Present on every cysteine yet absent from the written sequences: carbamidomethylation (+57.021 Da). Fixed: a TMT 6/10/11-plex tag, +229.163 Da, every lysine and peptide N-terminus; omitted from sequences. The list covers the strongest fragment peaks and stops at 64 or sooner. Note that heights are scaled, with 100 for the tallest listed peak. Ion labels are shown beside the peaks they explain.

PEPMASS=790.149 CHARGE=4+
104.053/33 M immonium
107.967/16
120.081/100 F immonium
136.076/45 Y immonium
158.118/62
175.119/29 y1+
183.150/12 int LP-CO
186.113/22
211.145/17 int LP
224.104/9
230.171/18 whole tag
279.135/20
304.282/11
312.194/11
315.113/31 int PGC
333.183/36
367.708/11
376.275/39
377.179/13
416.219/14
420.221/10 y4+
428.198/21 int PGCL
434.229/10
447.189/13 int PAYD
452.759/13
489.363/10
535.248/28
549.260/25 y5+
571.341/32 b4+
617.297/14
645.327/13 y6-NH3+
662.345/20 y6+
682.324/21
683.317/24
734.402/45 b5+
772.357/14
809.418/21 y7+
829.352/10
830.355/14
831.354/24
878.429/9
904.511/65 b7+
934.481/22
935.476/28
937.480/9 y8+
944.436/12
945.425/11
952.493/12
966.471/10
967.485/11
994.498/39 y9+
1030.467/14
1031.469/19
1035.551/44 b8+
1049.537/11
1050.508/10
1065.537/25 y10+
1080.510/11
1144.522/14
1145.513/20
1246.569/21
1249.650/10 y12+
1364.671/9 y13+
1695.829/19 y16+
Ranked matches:
1. GQGVYLGMPGCLPAYDALAGQFIEASSR 99%
PTMs: only the fixed ones; Molecular formula: C137[13C]4H218N35[15N]O42S2; Backbone bonds with an ion: 15 of 27; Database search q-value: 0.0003; Source protein: Endoplasmic reticulum resident protein 29 (Erp29, P52555); Species: Rattus norvegicus; Observed mass: 3156.567 Da; Order taken from the database: G1-V4, L6-G7, P9-L12, P13-Y15, A17-L18, A25-S27

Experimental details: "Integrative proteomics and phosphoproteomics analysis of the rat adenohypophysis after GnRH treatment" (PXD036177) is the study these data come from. The sample is from Rattus norvegicus. Recorded for this sample: material: adenohypophysis; multiplexed conditions: negative control and GnRH (gonadorelin) treated. For digestion, trypsin was used. The fragmentation method was HCD, and the measurements were made on Q Exactive HF.